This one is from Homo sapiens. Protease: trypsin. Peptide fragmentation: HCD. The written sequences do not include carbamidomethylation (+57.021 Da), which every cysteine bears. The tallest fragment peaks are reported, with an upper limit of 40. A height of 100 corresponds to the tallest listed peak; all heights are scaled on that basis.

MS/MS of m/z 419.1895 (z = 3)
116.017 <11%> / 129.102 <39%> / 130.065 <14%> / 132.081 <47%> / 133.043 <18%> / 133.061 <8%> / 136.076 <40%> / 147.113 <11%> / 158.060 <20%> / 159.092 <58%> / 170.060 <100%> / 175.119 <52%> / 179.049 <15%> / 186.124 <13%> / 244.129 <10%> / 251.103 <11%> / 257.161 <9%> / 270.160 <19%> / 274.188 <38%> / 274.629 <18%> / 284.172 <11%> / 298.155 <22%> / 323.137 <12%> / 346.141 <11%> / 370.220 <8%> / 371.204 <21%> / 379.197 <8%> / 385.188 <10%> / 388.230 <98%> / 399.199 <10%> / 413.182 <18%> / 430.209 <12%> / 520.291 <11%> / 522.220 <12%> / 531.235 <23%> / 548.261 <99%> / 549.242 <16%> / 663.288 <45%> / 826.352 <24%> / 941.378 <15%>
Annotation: imm. C(cam) (133.043), imm. Y (136.076), imm. W (159.092), y1 (175.119), internal-KD (244.129), y2-NH3 (257.161), y2 (274.188), b2-NH3 (298.155), b5-NH3(2+) (346.141), y3-H2O (370.220), y3-NH3 (371.204), y3 (388.230), parent-H2O(3+) (413.182), b3 (430.209), internal-KDYN(+0.98) (522.220), y4-NH3 (531.235), y4 (548.261), y5 (663.288), y6 (826.352), y7 (941.378)
First choice: WKDYN(+0.98)CNVR, 99%
Monoisotopic mass: 1254.5452 Da
Bonds covered: 7 of 8
Protein: Regenerating islet-derived protein 3-alpha (REG3A, Q06141)
Order not shown by the fragments: W1-K2